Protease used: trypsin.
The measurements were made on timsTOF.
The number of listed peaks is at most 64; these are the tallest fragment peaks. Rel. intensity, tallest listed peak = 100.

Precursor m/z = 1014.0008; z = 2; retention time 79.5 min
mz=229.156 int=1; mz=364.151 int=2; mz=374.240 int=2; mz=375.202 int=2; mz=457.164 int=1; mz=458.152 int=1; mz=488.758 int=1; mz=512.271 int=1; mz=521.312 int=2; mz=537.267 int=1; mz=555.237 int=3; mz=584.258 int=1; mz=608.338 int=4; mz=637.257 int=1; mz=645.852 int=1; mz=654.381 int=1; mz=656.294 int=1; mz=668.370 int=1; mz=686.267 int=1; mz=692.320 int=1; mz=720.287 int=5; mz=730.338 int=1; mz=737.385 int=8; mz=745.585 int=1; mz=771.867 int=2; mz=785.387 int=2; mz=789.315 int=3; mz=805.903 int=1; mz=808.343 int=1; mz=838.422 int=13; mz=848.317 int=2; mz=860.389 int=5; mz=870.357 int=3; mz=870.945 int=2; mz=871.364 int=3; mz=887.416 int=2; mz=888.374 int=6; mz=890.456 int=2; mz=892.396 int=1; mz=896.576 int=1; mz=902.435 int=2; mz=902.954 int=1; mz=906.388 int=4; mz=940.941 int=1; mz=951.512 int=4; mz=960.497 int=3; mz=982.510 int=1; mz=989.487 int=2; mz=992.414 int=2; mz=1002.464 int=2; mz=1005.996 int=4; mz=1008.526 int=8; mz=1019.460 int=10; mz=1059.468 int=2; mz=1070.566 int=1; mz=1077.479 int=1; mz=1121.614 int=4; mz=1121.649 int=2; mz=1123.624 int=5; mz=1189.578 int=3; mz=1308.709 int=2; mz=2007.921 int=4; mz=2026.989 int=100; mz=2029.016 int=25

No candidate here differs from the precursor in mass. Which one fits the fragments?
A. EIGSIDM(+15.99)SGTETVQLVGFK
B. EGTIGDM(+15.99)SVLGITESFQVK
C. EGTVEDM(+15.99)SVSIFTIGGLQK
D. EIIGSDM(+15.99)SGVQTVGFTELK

B
Looking at matched b and y ions, we get 2 for A, 13 for B, 0 for C and 2 for D.

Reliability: confident, 99%
Ion assignments: precursor = 2026.99, y7 = 838.42, b10 = 1019.46, y6 = 737.39, y9 = 1008.53, b9-H2O = 888.37, b7 = 720.29, y8 = 951.51, y10 = 1121.61, b9 = 906.39, y5 = 608.34, b6-H2O = 555.24, b8-H2O = 789.32, b12 = 1189.58, y3 = 374.24, y14²⁺ = 785.39, y4 = 521.31, int FQV = 375.20, int ESF = 364.15, y2-NH3 = 229.16, y12-NH3²⁺ = 645.85